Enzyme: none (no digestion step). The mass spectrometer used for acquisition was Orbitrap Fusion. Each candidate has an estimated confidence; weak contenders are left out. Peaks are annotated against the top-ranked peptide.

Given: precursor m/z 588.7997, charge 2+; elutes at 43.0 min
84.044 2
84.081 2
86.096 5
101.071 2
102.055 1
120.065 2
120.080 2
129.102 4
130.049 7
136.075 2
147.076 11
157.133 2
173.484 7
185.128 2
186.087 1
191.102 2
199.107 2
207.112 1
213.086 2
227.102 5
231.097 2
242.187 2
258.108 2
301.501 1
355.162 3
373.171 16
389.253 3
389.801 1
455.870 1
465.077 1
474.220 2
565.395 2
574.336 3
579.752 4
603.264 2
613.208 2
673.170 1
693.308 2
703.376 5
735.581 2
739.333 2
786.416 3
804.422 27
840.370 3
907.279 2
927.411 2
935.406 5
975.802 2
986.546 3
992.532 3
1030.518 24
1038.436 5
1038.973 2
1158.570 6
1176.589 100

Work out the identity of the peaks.
ion	m/z
y1+	147.076
y3+	373.171
y4+	474.220
y5+	603.264
y8+	935.406
b2+	242.187
b3+	389.253
b5+	574.336
b6+	703.376
b7+	804.422
b9+	1030.518
y1-NH3+	130.049
y2-H2O+	258.108
y3-H2O+	355.162
b7-H2O+	786.416
precursor+	1176.589
E-H2O immonium	84.044
K-NH3 immonium	84.081
L/I immonium	86.096
Q immonium	101.071
E immonium	102.055
F immonium	120.080

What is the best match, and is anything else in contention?
KLFGQETPEQ (high)

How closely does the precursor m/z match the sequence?
The calculated m/z is 588.7984, so the error is +2.2 ppm.

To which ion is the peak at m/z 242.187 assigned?
The ion at m/z 242.187 is b2+, corresponding to the first 2 residues (KL), charge 1+.

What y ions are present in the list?
y1, y3, y4, y5 and y8.

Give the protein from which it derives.
Sorting nexin-4 (SNX4, O95219), residues 361 to 370.